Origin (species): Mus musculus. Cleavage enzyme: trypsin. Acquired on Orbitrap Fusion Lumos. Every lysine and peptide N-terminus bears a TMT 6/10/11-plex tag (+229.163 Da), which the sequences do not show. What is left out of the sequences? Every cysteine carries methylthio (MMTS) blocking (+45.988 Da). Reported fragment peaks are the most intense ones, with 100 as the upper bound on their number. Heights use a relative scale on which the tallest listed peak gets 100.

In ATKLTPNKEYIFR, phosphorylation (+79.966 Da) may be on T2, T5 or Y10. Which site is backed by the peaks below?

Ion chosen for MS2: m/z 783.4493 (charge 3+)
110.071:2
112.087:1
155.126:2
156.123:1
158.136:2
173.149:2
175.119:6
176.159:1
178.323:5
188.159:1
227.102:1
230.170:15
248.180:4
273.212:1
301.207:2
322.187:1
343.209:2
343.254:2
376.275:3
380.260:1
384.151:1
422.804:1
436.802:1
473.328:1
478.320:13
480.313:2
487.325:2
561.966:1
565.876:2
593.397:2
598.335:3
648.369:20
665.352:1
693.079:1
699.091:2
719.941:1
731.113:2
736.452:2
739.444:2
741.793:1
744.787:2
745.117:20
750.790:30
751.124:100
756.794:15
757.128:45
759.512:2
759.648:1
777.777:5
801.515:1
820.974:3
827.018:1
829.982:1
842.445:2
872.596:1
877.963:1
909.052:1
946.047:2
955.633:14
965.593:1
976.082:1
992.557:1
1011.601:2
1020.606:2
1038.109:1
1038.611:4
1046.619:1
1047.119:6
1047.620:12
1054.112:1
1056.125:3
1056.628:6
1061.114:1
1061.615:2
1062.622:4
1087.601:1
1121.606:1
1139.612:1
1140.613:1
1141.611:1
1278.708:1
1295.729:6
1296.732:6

The peptide is ATKLT(ph)PNKEYIFR; the site is T5. The ion evidence from b(3)²⁺ at 380.260, b(3) at 759.512 and b(4) at 872.596 matches a modified T5 and not a modification on T2. Putting the modification on T5 matches y(4) at 598.335, y(8)²⁺ at 648.369 and y(8) at 1295.729; putting it on Y10 does not.

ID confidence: 99%
Ions assigned:
mz,ion
175.119,y(1)
322.187,y(2)
598.335,y(4)
1295.729,y(8)
648.369,y(8)²⁺
301.207,b(1)
759.512,b(3)
380.260,b(3)²⁺
872.596,b(4)
436.802,b(4)²⁺
1278.708,y(8)-NH3
955.633,b(5)-H3PO4
478.320,b(5)-H3PO4²⁺
827.018,b(9)-H3PO4²⁺
273.212,a(1)
750.790,prec-H3PO4³⁺
777.777,prec-NH3³⁺
112.087,immonium R-NH3
230.170,tag ion
1296.732,y(8) M+1